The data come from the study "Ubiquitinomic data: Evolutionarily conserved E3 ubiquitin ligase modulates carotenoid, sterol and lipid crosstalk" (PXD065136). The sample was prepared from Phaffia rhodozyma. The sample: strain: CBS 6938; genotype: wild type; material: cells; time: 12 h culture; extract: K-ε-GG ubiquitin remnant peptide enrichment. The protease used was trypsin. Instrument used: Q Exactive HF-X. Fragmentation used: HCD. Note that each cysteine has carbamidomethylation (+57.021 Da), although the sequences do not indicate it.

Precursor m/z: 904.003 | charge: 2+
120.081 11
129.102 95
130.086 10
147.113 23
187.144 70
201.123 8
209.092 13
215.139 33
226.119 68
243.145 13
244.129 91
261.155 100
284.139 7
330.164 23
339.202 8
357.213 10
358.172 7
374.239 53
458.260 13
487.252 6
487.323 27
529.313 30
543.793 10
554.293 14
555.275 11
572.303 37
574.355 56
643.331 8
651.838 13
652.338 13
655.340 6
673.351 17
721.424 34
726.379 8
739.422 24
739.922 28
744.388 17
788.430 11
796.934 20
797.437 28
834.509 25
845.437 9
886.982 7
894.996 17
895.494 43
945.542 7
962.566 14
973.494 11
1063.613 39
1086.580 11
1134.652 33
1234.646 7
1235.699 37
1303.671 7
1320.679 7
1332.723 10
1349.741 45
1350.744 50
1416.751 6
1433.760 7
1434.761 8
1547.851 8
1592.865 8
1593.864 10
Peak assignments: 147.113 [y1 +K], 261.155 [y2 +N], 374.239 [y3 +L], 487.323 [y4 +L], 574.355 [y5 +S], 721.424 [y6 +F], 834.509 [y7 +L], 962.566 [y8 +Q], 1063.613 [y9 +T], 1134.652 [y10 +A], 1235.699 [y11 +T], 1349.741 [y12 +N], 739.422 [y13++ +K], 1592.865 [y14 +D], 796.934 [y14++], 215.139 [b2 +TL], 330.164 [b3 +D], 458.260 [b4 +K], 572.303 [b5 +N], 673.351 [b6 +T], 744.388 [b7 +A], 845.437 [b8 +T], 973.494 [b9 +Q], 487.252 [b9++], 1086.580 [b10 +L], 543.793 [b10++], 1320.679 [b12 +FS], 1433.760 [b13 +L], 129.102 [y1-H2O], 130.086 [y1-NH3], 243.145 [y2-H2O], 244.129 [y2-NH3], 357.213 [y3-NH3], 945.542 [y8-NH3], 1332.723 [y12-NH3], 554.293 [b5-H2O], 555.275 [b5-NH3], 655.340 [b6-H2O], 726.379 [b7-H2O], 651.838 [b12-H2O++], 187.144 [a2], 894.996 [precursor-H2O++], 895.494 [precursor-NH3++], 201.123 [SL internal], 358.172 [DKN internal], 120.081 [imm(F)], 652.338 [b12-H2O++ isotope], 739.922 [y13++ isotope], 797.437 [y14++ isotope], 1350.744 [y12 isotope], 1434.761 [b13 isotope], 1593.864 [y14 isotope]
First choice: TLDKNTATQLFSLLNK (prob. 99%)
Modified residues: none | Chemical formula: C80H135N21O26 | Explained intensity: 88%